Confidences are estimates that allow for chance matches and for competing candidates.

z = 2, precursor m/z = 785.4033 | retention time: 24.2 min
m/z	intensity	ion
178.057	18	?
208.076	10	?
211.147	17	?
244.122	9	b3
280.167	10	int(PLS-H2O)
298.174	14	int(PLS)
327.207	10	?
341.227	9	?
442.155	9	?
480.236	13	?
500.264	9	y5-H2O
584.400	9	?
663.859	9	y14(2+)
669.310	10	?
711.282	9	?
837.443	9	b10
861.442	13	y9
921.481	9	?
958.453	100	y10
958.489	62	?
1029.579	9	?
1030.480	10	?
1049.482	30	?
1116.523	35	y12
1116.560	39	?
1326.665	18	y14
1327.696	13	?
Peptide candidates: {"SGVPLSAPGASQQGSAR": 0.90}
Modified residues: none
Formula: C64H108N22O24
Monoisotopic mass: 1568.7907 Da
Precursor mass error: +0.9 ppm
Bond coverage: 5 of 16
Protein match: Uncharacterized protein (LOC103654691, A0A1D6QNT3)

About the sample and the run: Species listed for the study: Arabidopsis thaliana and Zea mays. Digestion was done with trypsin. Spectra from TripleTOF 5600.